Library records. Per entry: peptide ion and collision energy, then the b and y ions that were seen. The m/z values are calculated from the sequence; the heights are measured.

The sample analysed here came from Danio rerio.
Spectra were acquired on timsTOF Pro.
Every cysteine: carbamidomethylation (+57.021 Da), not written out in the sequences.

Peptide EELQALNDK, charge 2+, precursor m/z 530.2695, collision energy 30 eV
-----
259.092	20 "b2"
262.140	19 "y2"
372.177	18 "b3"
376.183	100 "y3"
489.267	67 "y4"
500.235	4 "b4"
560.304	84 "y5"
571.272	28 "b5"
688.362	34 "y6"
798.399	10 "b7"
801.446	32 "y7"
930.489	4 "y8"
-----

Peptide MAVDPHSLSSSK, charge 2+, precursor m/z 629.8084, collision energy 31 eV
-----
234.145	39 "y2"
302.153	29 "b3"
321.177	42 "y3"
408.209	47 "y4"
417.180	100 "b4"
514.233	46 "b5"
521.293	29 "y5"
608.325	50 "y6"
651.292	27 "b6"
738.324	16 "b7"
745.384	42 "y7"
842.437	52 "y8"
851.408	38 "b8"
938.440	52 "b9"
957.464	43 "y9"
1025.472	21 "b10"
1056.532	32 "y10"
1112.504	10 "b11"
1127.569	18 "y11"
-----

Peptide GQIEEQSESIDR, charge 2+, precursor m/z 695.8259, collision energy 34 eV
-----
299.171	68 "b3"
403.230	33 "y3"
428.214	100 "b4"
490.262	71 "y4"
557.257	33 "b5"
619.305	71 "y5"
706.337	49 "y6"
772.347	28 "b7"
834.395	42 "y7"
901.390	13 "b8"
963.438	29 "y8"
1092.480	99 "y9"
1205.564	12 "y10"
-----

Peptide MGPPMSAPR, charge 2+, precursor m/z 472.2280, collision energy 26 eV
-----
286.122	13 "b3"
343.209	5 "y3"
383.175	8 "b4"
430.241	51 "y4"
514.215	7 "b5"
561.281	26 "y5"
601.247	3 "b6"
658.334	100 "y6"
672.284	5 "b7"
755.387	18 "y7"
812.408	18 "y8"
-----

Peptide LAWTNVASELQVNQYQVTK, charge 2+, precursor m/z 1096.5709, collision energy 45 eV
-----
347.229	32 "y3"
371.208	18 "b3"
472.255	17 "b4"
475.287	19 "y4"
586.298	27 "b5"
638.351	28 "y5"
685.367	100 "b6"
756.404	32 "b7"
766.409	15 "y6"
843.436	6 "b8"
880.452	30 "y7"
972.479	12 "b9"
979.521	14 "y8"
1085.563	17 "b10"
1107.579	18 "y9"
1213.621	8 "b11"
1220.663	20 "y10"
1507.775	13 "y13"
-----

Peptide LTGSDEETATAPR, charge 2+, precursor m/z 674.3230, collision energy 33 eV
-----
215.139	46 "b2"
272.160	85 "b3"
272.172	13 "y2"
343.209	42 "y3"
359.193	25 "b4"
444.257	26 "y4"
474.219	42 "b5"
515.294	52 "y5"
603.262	42 "b6"
616.341	100 "y6"
732.305	47 "b7"
745.384	52 "y7"
874.427	56 "y8"
989.453	55 "y9"
1076.474	27 "b11"
1076.485	34 "y10"
1133.507	46 "y11"
1173.527	19 "b12"
1234.555	20 "y12"
-----